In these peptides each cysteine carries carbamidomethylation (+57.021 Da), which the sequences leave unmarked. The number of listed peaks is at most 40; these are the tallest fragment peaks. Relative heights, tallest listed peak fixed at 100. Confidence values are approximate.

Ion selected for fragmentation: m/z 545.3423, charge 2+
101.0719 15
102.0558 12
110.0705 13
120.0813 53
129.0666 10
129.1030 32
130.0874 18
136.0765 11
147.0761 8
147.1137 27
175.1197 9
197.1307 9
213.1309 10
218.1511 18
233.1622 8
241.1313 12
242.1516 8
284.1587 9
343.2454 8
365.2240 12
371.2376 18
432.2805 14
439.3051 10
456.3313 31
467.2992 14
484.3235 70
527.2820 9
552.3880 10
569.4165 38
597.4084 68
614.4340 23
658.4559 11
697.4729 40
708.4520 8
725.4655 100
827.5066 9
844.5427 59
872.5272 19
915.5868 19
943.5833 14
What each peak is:
y1 +K 147.1137
y2 +A 218.1511
y3 +F 365.2240
y8++ 467.2992
b3 +RTL 371.2376
b4 +I 484.3235
b5 +L 597.4084
b6 +Q 725.4655
b7 +F 872.5272
b8 +A 943.5833
y1-H2O 129.1030
y1-NH3 130.0874
b2-NH3 241.1313
b6-NH3 708.4520
a3 343.2454
a4 456.3313
a5 569.4165
a6 697.4729
a7 844.5427
internal LQ 242.1516
immonium Q 101.0719
immonium F 120.0813
Interpretation: RTLILQFAK - 99%
Monoisotopic mass: 1088.6706 Da
Backbone bonds with an ion: 7 of 8
Source protein: 6-phosphofructo-2-kinase/fructose-2,6-biphosphatase 1 (PFKFB1, A0A5F9C2K8)
Position in protein: 117-125
Observed mass: 1088.670 Da

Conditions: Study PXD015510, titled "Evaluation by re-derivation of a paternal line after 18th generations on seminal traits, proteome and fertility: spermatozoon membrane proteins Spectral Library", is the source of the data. Species of origin: Oryctolagus cuniculus cuniculus. Sample details: strain: paternal line R; material: spermatozoa. The digest was prepared with trypsin. Data were collected on TripleTOF 5600.